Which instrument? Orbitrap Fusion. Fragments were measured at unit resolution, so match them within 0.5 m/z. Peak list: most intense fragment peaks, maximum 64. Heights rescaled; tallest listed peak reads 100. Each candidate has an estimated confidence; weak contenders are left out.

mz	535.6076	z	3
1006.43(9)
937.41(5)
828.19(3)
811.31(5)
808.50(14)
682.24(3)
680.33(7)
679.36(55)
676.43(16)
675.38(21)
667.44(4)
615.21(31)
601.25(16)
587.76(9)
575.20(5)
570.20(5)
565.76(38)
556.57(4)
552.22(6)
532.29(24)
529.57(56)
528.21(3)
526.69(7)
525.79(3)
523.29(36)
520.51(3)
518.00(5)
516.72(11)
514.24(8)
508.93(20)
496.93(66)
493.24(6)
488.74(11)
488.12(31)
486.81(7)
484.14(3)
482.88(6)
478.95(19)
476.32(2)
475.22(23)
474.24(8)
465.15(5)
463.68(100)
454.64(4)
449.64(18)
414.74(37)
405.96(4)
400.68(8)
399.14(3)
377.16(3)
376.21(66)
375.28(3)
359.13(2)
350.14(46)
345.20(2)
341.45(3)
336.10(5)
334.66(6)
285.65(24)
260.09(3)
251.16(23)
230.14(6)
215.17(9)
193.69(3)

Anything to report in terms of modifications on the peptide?
Yes; a TMT 6/10/11-plex tag on the N-terminus, phosphorylation on S3 and a TMT 6/10/11-plex tag on K9.

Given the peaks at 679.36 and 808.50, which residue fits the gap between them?
The gap is 129.14, which matches glutamate (E), residue mass 129.04.

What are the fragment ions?
376.21 is y1; 475.22 is y2; 532.29 is y3; 679.36 is y4; 808.50 is y5; 937.41 is y6; 193.69 is b1++; 251.16 is b2++; 334.66 is b3++; 399.14 is b4++; 463.68 is b5++; 565.76 is b7++; 615.21 is b8++; 514.24 is y3-H2O; 1006.43 is y7-H3PO4; 601.25 is y8-H2O++; 570.20 is b3-H3PO4; 285.65 is b3-H3PO4++; 350.14 is b4-H3PO4++; 414.74 is b5-H3PO4++; 488.12 is b6-H3PO4++; 516.72 is b7-H3PO4++; 529.57 is prec-H2O+++; 377.16 is y1 M+1; 476.32 is y2 M+1; 680.33 is y4 M+1

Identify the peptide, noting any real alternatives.
1. [TMT6plex]-RDS[Phospho]EEFGVK[TMT6plex] (0.99)

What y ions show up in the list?
y1, y2, y3, y4, y5 and y6.

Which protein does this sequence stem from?
Tight junction protein ZO-3 (TJP3, O95049), residues 201 to 209.

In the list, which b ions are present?
b1, b2, b3, b4, b5, b7 and b8.